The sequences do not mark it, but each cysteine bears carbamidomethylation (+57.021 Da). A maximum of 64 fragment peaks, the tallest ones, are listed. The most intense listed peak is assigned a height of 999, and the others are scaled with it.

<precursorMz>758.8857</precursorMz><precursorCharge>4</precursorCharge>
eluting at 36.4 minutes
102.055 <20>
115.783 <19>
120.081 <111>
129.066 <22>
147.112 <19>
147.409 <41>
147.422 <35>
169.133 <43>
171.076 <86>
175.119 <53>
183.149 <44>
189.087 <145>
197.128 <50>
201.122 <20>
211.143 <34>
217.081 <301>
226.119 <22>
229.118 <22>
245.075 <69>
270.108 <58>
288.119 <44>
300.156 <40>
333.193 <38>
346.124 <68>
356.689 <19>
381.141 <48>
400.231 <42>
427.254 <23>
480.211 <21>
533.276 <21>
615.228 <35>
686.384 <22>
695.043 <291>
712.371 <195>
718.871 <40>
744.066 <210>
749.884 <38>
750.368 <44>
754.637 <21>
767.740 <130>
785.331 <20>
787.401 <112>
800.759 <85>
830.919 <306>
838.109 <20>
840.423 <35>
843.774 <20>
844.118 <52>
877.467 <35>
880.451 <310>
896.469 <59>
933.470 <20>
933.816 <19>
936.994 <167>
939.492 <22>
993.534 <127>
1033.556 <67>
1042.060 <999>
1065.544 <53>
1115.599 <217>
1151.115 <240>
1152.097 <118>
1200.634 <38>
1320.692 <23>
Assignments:
* 1042.060 = y18++
* 880.451 = y15++
* 830.919 = y14++
* 217.081 = b2
* 695.043 = y18+++
* 1151.115 = y20++
* 1115.599 = y19++
* 744.066 = y19+++
* 712.371 = y6
* 936.994 = y16++
* 189.087 = a2
* 767.740 = y20+++
* 993.534 = y17++
* 787.401 = y13++
* 120.081 = imm. F
* 800.759 = y21+++
* 245.075 = int. DE
* 346.124 = b3
* 1033.556 = y18-NH3++
* 896.469 = y24+++
* 270.108 = int. EGT-H2O
* 175.119 = y1
* 1065.544 = y9
* 844.118 = y22+++ M+1
* 183.149 = int. PL-CO
* 288.119 = int. EGT
* 400.231 = y3
* 718.871 = y12++
* 300.156 = int. EVA
* 1200.634 = y21++
* 615.228 = b6-H2O
* 840.423 = y7
* 877.467 = y23+++
* 211.143 = int. PL
* 226.119 = int. QP
* 939.492 = y25+++
* 229.118 = int. EV
* 533.276 = y9++
* 754.637 = parent-NH3++++
* 102.055 = imm. E
* 201.122 = int. EV-CO
* 785.331 = b8-H2O
* 843.774 = y22+++
* 356.689 = y6++
Suggested sequence: TDEGTEVAFPLLVSHRSQPQQPSQPQR - near certain, 99%
Formula: C130H206N40O44; Calculated monoisotopic mass: 3031.5112 Da; Cleavages seen: 19 of 26; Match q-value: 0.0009; Observed mass: 3031.514 Da

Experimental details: Which instrument and fragmentation? Orbitrap Fusion ETD and HCD. These are synthetic peptides, not a digest.